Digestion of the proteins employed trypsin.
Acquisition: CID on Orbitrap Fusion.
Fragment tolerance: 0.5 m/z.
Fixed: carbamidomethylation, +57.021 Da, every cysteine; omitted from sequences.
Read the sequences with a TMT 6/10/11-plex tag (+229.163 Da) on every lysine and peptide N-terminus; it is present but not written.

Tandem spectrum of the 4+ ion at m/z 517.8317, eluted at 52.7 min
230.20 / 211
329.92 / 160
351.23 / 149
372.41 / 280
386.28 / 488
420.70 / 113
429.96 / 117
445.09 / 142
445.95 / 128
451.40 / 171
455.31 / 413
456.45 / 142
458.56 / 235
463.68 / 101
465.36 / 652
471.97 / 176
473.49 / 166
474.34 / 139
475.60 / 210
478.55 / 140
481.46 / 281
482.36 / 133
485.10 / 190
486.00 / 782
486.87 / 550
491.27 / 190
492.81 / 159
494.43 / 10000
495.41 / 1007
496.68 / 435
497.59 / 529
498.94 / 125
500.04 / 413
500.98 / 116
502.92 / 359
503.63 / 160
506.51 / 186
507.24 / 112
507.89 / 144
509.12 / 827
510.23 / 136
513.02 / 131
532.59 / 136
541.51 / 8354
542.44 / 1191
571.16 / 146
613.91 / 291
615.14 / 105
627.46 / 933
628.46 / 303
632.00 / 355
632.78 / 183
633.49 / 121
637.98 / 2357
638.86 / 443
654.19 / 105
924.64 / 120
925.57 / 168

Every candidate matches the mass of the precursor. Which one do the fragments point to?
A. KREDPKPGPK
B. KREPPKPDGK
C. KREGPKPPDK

Choose A, KREDPKPGPK. Matched b and y ions: 10 for A, 5 for B and 4 for C.

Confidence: 0.95
Peak labels:
  372.41 b2++
  455.31 y2-H2O
  456.45 y2-H2O 13C
  494.43 b4++
  541.51 y6++
  627.46 y4
  628.46 y4 13C